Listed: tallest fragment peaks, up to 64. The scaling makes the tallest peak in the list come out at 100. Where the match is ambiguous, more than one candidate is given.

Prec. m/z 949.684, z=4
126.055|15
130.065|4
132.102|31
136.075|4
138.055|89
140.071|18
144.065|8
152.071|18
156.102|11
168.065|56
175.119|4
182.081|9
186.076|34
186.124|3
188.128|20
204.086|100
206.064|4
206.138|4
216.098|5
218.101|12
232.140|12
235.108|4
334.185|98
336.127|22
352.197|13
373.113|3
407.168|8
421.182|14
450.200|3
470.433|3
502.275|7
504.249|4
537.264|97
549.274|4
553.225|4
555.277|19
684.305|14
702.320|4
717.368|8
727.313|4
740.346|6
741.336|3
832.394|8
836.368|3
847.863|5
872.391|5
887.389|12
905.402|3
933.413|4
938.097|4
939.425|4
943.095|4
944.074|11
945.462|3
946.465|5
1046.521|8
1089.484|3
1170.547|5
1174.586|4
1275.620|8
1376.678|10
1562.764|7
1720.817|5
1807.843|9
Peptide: none found
Measured neutral mass: 3794.707 Da

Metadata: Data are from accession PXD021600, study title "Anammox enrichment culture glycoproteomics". Species listed for the study: Candidatus Kuenenia stuttgartensis and Candidatus Brocadia sapporoensis. Conditions of this sample: material: enrichment culture biomass. Enzymatic digestion was performed using trypsin. Precursors were fragmented using HCD; instrument: Q Exactive.